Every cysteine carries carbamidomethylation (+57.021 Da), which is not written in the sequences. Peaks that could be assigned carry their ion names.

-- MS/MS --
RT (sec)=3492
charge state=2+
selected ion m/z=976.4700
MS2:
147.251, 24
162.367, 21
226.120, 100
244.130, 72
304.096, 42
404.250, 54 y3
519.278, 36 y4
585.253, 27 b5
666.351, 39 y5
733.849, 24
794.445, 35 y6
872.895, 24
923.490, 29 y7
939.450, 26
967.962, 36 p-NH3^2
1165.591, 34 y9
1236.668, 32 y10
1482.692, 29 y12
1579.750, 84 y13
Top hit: SDK[Acetyl]PDMAEIEKFDK[Acetyl]SK
How sure: 95%
Close rivals: [Acetyl]-SDKPDMAEIEKFDK[Acetyl]SK - 5%
These differ only in where the modification sits.
Modifications: acetylation on K3 and acetylation on K14 | Molecular formula: C84H134N20O31S | Theoretical neutral mass: 1950.9245 Da

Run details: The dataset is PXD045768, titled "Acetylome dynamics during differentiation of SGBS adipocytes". The sample under study is from Homo sapiens. Experimental condition: strain: SGBS; material: differentiating adipocytes (cells); treatment: adipogenic differentiation; extract: acetyl-lysine immunoaffinity enriched peptides. The digestion used trypsin. The instrument was Q Exactive HF.